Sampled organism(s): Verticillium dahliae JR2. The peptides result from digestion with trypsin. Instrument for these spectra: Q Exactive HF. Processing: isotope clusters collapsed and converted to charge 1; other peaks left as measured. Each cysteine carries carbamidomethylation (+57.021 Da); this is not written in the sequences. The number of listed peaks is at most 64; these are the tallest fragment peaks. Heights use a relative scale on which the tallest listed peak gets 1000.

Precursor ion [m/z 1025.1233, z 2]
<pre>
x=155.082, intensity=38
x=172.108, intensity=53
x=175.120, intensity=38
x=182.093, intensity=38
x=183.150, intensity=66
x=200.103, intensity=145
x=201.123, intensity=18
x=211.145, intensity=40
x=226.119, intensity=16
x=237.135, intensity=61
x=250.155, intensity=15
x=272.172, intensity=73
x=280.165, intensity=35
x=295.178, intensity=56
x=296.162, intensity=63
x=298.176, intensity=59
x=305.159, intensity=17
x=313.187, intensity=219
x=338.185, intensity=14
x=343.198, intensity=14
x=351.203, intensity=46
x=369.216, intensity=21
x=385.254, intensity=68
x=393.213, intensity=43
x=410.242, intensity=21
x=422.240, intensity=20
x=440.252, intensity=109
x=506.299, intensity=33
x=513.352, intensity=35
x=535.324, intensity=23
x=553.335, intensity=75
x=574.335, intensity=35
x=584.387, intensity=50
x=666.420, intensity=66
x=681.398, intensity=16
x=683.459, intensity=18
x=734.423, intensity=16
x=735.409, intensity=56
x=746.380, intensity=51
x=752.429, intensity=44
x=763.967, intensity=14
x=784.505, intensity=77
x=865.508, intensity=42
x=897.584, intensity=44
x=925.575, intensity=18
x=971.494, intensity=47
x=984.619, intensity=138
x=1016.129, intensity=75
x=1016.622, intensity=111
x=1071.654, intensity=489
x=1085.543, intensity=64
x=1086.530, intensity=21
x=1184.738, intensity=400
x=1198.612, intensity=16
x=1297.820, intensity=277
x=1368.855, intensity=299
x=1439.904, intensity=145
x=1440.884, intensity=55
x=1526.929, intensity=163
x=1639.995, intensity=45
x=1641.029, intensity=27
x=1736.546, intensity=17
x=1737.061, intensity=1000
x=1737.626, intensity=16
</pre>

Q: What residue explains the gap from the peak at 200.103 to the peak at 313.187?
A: Spacing 113.084 -> leucine or isoleucine (L/I), residue mass 113.084.

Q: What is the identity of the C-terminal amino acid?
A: R = arginine.

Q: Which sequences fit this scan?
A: {"QALPLSAALLSSLTVAKLPR": "secure, 99%"}

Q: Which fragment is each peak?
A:
175.120: y1+
272.172: y2+
385.254: y3+
513.352: y4+
584.387: y5+
683.459: y6+
784.505: y7+
897.584: y8+
984.619: y9+
1071.654: y10+
1184.738: y11+
1297.820: y12+
1368.855: y13+
1439.904: y14+
1526.929: y15+
763.967: y15++
1639.995: y16+
1737.061: y17+
925.575: y18++
200.103: b2+
313.187: b3+
410.242: b4+
681.398: b7+
752.429: b8+
865.508: b9+
182.093: b2-H2O+
295.178: b3-H2O+
296.162: b3-NH3+
393.213: b4-NH3+
506.299: b5-NH3+
734.423: b8-H2O+
735.409: b8-NH3+
172.108: a2+
1016.129: p-H2O++
1016.622: p-NH3++
183.150: int LP-CO
201.123: int LS
211.145: int LP
280.165: int PLS-H2O
298.176: int PLS
343.198: int LSAA
369.216: int PLSA
440.252: int PLSAA
553.335: int PLSAAL

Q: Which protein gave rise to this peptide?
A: Large ribosomal subunit protein eL14 domain-containing protein (BJF96_g8771, A0A2J8E1S0), residues 60 to 79.

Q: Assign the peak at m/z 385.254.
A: The peak at m/z 385.254 is y3+: the last 3 residues (LPR), charge 1+.

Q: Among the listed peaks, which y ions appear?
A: y1, y2, y3, y4, y5, y6, y7, y8, y9, y10, y11, y12, y13, y14, y15, y16, y17 and y18.

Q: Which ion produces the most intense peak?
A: m/z 1737.061 = y17+; the last 17 residues (PLSAALLSSLTVAKLPR), charge 1+.